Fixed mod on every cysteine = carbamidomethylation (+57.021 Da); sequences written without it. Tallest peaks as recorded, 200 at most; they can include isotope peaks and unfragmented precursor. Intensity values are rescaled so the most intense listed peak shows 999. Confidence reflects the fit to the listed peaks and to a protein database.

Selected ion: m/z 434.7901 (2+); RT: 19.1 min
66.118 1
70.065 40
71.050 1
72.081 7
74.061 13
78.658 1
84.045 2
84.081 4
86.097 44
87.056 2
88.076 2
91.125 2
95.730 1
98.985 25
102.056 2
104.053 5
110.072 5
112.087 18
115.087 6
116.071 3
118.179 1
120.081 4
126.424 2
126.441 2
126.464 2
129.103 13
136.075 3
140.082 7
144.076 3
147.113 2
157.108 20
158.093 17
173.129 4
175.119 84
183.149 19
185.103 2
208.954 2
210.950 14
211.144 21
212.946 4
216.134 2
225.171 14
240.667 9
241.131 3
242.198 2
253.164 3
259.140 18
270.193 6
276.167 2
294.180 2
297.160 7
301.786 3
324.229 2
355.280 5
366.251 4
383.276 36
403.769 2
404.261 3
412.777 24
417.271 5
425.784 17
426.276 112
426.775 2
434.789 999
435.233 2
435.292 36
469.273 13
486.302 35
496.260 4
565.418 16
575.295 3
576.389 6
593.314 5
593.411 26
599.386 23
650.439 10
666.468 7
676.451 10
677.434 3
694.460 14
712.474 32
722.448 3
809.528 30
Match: RIIPLTR
Confidence: secure
Modifications: none
Intensity explained: 87%
Bond coverage: 6 of 6
Protein: CMP/dCMP-type deaminase domain-containing protein (SMACR_00718, A0A8S9A6B5)
Location: 34-40
Protein's organism: Sordaria macrospora
Observed mass: 867.566 Da
Order not shown by the fragments: none
Fragment annotation:
70.065: immonium P
74.061: immonium T
86.097: immonium L/I
112.087: immonium R-NH3
157.108: y1-H2O
158.093: y1-NH3
175.119: y1
183.149: internal IP-CO
211.144: internal IP
240.667: b4(2+)
242.198: a2
253.164: b2-NH3
259.140: y2-NH3
270.193: b2
276.167: y2
324.229: internal IIP
355.280: a3
366.251: b3-NH3
383.276: b3
425.784: parent-H2O(2+)
426.276: parent-NH3(2+)
426.775: parent-NH3(2+)+i
434.789: parent(2+)
435.292: parent(2+)+i
469.273: y4-NH3
486.302: y4
565.418: a5
576.389: b5-NH3
593.411: b5
599.386: y5
666.468: a6
676.451: b6-H2O
677.434: b6-NH3
694.460: b6
712.474: y6

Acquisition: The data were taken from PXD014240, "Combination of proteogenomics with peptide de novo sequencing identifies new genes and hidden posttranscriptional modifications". The sample derives from Sordaria macrospora. Peptides were produced with trypsin as the protease.